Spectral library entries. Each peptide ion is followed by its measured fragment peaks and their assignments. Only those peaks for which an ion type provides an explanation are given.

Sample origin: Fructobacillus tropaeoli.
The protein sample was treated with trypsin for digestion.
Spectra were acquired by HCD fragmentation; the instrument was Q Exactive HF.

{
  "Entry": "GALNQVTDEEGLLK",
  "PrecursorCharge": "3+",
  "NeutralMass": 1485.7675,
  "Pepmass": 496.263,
  "MZ": [72.081,74.061,84.045,84.081,86.097,87.055,88.040,101.071,102.056,129.066,129.102,130.086,143.118,147.113,171.112,173.128,183.112,199.180,201.123,217.082,227.175,228.133,242.149,243.107,245.077,260.196,339.167,356.192,430.298,484.251,559.342],
  "rel": [539,181,163,103,1000,30,34,176,96,84,147,33,36,110,31,38,24,118,21,28,42,41,34,53,25,46,26,44,55,29,24],
  "label": ["imm V","y1^2","imm E-H2O","imm K-NH3","imm L/I","imm N","imm D","a2","imm E","b2","y1-H2O","y1-NH3","int GL-CO","y1","int GL","int VT-CO","int VT-H2O","int LL-CO","int VT","int TD","int LL","int LN","b3","int NQ","int DE","y2","b4-NH3","b4","y4","b5","y5"]
}
Posterior probability: 99%